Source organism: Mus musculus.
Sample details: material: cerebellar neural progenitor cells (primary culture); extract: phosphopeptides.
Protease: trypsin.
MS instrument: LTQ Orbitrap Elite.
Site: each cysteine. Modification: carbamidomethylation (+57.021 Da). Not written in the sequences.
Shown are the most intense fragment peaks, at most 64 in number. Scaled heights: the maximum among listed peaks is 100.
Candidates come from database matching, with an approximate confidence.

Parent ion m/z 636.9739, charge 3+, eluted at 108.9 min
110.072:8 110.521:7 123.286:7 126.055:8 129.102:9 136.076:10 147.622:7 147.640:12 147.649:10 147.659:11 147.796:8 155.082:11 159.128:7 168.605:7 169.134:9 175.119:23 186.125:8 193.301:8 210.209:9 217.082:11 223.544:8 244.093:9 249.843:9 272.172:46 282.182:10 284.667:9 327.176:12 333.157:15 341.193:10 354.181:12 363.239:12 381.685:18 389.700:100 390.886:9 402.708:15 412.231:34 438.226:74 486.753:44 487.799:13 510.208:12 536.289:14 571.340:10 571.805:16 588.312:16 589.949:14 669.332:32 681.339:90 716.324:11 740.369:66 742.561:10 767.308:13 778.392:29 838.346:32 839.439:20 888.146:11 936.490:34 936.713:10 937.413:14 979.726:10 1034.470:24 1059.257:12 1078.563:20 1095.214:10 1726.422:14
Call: LLDHMAPPPVAEQAS[Phospho]PR (99%)
Formula: C80H130N23O27PS
Calculated monoisotopic mass: 1907.8965 Da
Error: +1.8 ppm
Matched intensity: 62%
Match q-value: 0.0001
Taxon: Mus musculus
Fragment ions:
175.12: y1
272.17: y2
510.21: y4
767.31: y6
838.35: y7
937.41: y8
1034.47: y9
681.34: b6
778.39: b7
389.70: b7++
438.23: b8++
486.75: b9++
536.29: b10++
571.81: b11++
341.19: y3-H3PO4
412.23: y4-H3PO4
669.33: y6-H3PO4
740.37: y7-H3PO4
839.44: y8-H3PO4
936.49: y9-H3PO4
110.07: imm H